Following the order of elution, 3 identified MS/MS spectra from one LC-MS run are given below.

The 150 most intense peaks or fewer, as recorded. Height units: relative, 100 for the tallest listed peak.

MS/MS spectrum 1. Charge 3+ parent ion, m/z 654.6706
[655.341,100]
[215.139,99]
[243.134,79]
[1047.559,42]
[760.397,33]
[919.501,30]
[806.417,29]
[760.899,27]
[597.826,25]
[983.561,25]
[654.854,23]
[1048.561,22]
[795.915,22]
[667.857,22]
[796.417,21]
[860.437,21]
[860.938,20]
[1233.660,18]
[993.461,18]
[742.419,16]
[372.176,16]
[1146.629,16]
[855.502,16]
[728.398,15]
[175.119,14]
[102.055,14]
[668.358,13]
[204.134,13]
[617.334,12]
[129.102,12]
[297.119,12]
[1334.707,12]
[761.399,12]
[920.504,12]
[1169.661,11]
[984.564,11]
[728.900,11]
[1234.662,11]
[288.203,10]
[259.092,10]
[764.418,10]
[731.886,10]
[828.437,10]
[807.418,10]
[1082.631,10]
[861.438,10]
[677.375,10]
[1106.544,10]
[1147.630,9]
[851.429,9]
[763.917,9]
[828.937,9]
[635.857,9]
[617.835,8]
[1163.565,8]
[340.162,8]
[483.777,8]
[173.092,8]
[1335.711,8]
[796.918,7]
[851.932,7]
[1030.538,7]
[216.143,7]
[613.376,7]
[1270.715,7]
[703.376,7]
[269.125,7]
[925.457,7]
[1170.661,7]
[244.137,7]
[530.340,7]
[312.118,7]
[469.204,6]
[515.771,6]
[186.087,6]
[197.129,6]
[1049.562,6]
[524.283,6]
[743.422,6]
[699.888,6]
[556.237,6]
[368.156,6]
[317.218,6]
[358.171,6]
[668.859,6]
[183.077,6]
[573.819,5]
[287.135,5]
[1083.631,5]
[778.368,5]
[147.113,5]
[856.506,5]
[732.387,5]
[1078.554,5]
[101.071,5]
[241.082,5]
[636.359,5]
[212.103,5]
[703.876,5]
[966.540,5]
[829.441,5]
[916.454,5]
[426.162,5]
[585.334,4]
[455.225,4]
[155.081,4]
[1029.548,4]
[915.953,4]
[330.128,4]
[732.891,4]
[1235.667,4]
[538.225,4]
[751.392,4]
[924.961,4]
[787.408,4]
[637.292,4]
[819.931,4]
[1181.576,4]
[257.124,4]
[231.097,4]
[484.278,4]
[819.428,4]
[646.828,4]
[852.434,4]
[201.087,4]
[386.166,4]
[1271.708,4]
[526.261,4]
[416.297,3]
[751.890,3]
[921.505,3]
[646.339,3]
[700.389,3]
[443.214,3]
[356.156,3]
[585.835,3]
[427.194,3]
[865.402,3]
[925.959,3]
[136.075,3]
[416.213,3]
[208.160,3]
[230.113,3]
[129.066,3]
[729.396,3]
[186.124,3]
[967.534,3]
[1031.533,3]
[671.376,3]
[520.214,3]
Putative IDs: {"LEEAGGATSVQIEMN[+0.9840]KKR": "fairly confident"}
PTMs: deamidation on N15
Chemical formula: C81H140N24O30S
Precursor mass error: +0.6 ppm
Share of listed intensity explained: 59%
Bond coverage: 14 of 17
Identified fragments:
215.14,a2
243.13,b2
1047.56,y8
760.40,y14 2+
919.50,y7
806.42,y6
760.90,y14 2+ M+1
1048.56,y8 M+1
795.92,y15 2+
667.86,y11 2+
796.42,y15 2+ M+1
860.44,y16 2+
860.94,y16 2+ M+1
1233.66,y10
372.18,b3
1146.63,y9
175.12,y1
102.06,E immonium
668.36,y11 2+ M+1
617.33,y10 2+
1334.71,y11
761.40,y14 2+ M+2
920.50,y7 M+1
1234.66,y10 M+1
259.09,int EE
731.89,y13 2+
807.42,y6 M+1
861.44,y16 2+ M+2
677.38,y5
1147.63,y9 M+1
851.43,y16-H2O 2+
617.84,y10 2+ M+1
173.09,int AT
1335.71,y11 M+1
796.92,y15 2+ M+2
851.93,y16-H2O 2+ M+1
1030.54,y8-NH3
216.14,a2 M+1
703.38,y12 2+
925.46,y17 2+ M+1
244.14,b2 M+1
312.12,int EEA-H2O
515.77,y8-NH3 2+
186.09,int AGG
1049.56,y8 M+2
524.28,y8 2+
668.86,y11 2+ M+2
183.08,int EA-H2O
573.82,y9 2+
287.14,int GGAT
732.39,y13 2+ M+1
101.07,Q immonium
241.08,int EE-H2O
212.10,int GAT-H2O
703.88,y12 2+ M+1
916.45,y17-H2O 2+ M+1
155.08,int AT-H2O
1029.55,y8-H2O
915.95,y17-H2O 2+
330.13,int EEA
732.89,y13 2+ M+2
1235.67,y10 M+2
751.39,y14-H2O 2+
924.96,y17 2+
787.41,y15-NH3 2+
257.12,int AGGA
231.10,int EE-CO
852.43,y16-H2O 2+ M+2
201.09,int EA
751.89,y14-H2O 2+ M+1
921.51,y7 M+2
443.21,b4
925.96,y17 2+ M+2
416.21,int TSVQ
230.11,int GAT
129.07,int AG
1031.53,y8-NH3 M+1

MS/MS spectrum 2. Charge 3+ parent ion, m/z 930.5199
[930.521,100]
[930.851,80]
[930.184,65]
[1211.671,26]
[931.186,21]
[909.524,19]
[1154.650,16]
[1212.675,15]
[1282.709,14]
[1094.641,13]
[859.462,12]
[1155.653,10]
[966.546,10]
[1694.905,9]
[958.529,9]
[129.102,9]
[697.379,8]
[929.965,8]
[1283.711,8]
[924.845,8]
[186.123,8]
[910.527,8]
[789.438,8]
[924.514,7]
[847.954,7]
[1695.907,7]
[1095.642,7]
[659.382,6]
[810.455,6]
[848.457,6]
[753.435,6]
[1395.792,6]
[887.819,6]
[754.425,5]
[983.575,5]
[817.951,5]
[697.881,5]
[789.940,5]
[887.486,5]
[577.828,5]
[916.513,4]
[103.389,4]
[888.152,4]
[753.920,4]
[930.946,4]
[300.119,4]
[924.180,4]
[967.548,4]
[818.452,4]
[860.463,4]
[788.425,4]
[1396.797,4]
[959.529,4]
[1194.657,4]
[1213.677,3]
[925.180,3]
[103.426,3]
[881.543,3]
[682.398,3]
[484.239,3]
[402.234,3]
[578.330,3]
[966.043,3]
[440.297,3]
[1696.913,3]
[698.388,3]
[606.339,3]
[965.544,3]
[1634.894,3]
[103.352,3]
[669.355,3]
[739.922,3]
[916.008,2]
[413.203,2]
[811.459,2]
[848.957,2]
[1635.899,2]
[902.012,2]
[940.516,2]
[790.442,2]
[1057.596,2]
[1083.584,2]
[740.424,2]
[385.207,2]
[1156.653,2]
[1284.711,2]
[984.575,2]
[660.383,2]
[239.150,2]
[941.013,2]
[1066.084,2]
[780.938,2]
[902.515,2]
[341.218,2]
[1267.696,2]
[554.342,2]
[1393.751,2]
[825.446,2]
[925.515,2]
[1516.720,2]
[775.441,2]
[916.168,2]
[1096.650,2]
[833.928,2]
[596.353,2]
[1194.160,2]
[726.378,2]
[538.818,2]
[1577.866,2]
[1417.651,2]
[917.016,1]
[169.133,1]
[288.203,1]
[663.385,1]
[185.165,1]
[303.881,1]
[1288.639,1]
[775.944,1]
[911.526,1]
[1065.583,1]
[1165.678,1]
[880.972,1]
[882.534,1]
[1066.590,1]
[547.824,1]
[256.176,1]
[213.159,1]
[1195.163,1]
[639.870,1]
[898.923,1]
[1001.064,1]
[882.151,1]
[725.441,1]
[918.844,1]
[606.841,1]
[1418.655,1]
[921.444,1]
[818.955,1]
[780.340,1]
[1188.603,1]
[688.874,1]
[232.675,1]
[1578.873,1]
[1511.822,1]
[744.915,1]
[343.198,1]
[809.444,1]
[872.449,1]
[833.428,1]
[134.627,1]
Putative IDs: {"VRAINQAGVGKPSDLAGPVVAETRPGTK via the M+1 peak": "confident"}
PTMs: none
Chemical formula: C120H206N38O38
Share of listed intensity explained: 87%
Bond coverage: 21 of 27
Source protein: Myomesin-1 (MYOM1, P52179)
Identified fragments:
930.52,p 3+ M+1
930.85,p 3+ M+2
930.18,p 3+
1211.67,y12
931.19,p 3+ M+3
909.52,b9
1154.65,y11
1212.68,y12 M+1
1282.71,y13
1094.64,b11
859.46,y8
1155.65,y11 M+1
966.55,b10
1694.91,y17
958.53,y9
129.10,y1-H2O
697.38,b14 2+
1283.71,y13 M+1
924.85,p-NH3 3+ M+1
186.12,int GK
910.53,b9 M+1
789.44,b16 2+
924.51,p-NH3 3+
847.95,y17 2+
1695.91,y17 M+1
1095.64,b11 M+1
659.38,y6
810.46,b8
848.46,y17 2+ M+1
753.44,b7
1395.79,y14
754.43,b15 2+ M+1
817.95,b17 2+
697.88,b14 2+ M+1
789.94,b16 2+ M+1
577.83,y11 2+
916.51,b19 2+ M+1
753.92,b15 2+
300.12,int PSD
924.18,p-H2O 3+
967.55,b10 M+1
818.45,b17 2+ M+1
860.46,y8 M+1
788.43,y7
1396.80,y14 M+1
959.53,y9 M+1
1194.66,b24 2+ M+1
1213.68,y12 M+2
925.18,p-NH3 3+ M+2
682.40,b6
484.24,int PSDLA
402.23,y4
578.33,y11 2+ M+1
966.04,b20 2+ M+1
440.30,b4
1696.91,y17 M+2
698.39,b14 2+ M+2
606.34,y12 2+
965.54,b20 2+
1634.89,b17
916.01,b19 2+
413.20,int PSDL
811.46,b8 M+1
848.96,y17 2+ M+2
1635.90,b17 M+1
940.52,y19 2+
790.44,b16 2+ M+2
1057.60,y10
385.21,y4-NH3
1156.65,y11 M+2
1284.71,y13 M+2
660.38,y6 M+1
239.15,b2-NH3
941.01,y19 2+ M+1
1066.08,b22 2+ M+1
554.34,b5
1393.75,b14
925.52,p-NH3 3+ M+3
1096.65,b11 M+2
596.35,b12 2+
1194.16,b24 2+
538.82,b11-H2O 2+
1577.87,b16
917.02,b19 2+ M+2
911.53,b9 M+2
1065.58,b22 2+
1066.59,b22 2+ M+2
547.82,b11 2+
256.18,b2
1195.16,b24 2+ M+2
639.87,b13 2+
1001.06,b21 2+
725.44,a7
606.84,y12 2+ M+1
818.96,b17 2+ M+2
1578.87,b16 M+1
744.92,b15-H2O 2+
809.44,b17-NH3 2+

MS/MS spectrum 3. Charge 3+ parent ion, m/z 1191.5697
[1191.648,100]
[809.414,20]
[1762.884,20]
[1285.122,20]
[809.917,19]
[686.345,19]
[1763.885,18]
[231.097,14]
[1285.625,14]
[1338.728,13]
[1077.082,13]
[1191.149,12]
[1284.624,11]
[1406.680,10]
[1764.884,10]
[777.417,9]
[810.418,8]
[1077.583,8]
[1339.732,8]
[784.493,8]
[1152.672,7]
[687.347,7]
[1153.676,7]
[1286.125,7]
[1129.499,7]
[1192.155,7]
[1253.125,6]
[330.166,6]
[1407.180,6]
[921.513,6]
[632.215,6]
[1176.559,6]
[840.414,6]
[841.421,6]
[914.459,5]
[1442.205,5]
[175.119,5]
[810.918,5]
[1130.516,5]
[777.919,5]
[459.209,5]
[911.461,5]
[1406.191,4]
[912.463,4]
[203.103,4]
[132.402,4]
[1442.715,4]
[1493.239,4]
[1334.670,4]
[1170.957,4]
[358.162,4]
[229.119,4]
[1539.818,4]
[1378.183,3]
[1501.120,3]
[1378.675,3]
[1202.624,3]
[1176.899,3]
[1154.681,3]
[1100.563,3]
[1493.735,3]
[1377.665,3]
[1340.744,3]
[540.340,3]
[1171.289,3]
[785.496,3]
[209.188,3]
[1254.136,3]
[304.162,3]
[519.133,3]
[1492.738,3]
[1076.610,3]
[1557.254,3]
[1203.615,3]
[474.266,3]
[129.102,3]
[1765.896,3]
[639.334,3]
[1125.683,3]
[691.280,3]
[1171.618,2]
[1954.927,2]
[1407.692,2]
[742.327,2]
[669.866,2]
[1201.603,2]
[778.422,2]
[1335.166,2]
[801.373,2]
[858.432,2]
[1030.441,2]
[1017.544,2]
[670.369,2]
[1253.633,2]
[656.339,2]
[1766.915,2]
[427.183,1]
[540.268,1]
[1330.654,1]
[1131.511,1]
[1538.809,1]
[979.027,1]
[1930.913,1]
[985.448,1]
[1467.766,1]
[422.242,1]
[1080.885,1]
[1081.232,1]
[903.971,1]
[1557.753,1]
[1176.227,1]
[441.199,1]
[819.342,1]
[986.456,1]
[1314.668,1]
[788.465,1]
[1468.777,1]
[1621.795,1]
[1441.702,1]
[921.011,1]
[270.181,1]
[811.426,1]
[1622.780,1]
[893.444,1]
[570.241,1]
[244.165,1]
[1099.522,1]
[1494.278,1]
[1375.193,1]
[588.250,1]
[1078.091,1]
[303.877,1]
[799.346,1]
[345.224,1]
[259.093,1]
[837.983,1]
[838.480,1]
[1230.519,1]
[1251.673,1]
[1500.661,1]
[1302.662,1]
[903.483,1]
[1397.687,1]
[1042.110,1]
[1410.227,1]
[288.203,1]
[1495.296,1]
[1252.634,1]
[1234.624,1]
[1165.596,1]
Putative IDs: {"TEVEETAGSVPAEELVEM[+15.9949]DAEPQEAEPAKELVK via the M+2 peak": "fairly confident"}
PTMs: oxidation on M18
Chemical formula: C151H244N36O61S
Share of listed intensity explained: 24%
Bond coverage: 12 of 32
Source protein: A-kinase anchor protein 12 (AKAP12, Q02952)
Identified fragments:
1285.12,y23 2+ M+1
231.10,b2
1285.63,y23 2+ M+2
1338.73,y12
1284.62,y23 2+
1339.73,y12 M+1
784.49,y7
1286.13,y23 2+ M+3
330.17,b3
1442.21,y27 2+ M+1
459.21,b4
1406.19,y26 2+
203.10,a2
1442.72,y27 2+ M+2
358.16,int EVE
1539.82,y14 M+1
1377.67,y25 2+
1340.74,y12 M+2
785.50,y7 M+1
129.10,y1-H2O
639.33,int PAEELV
742.33,b7-H2O
669.87,y12 2+
670.37,y12 2+ M+1
427.18,int PAEE
540.27,int PAEEL
1538.81,y14
985.45,b10-H2O
1467.77,y13
441.20,b4-H2O
986.46,b10-H2O M+1
1468.78,y13 M+1
1441.70,y27 2+
570.24,b5-H2O
588.25,b5
799.35,b8-H2O

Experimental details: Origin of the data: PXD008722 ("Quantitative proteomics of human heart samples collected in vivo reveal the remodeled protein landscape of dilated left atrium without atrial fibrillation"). Material from Homo sapiens was analysed. Conditions of this sample: material: right atrium biopsy; clinical group: mitral valve regurgitation; fraction: 12. Cleaved with trypsin. The mass spectrometer used was Q Exactive, with HCD as the fragmentation method.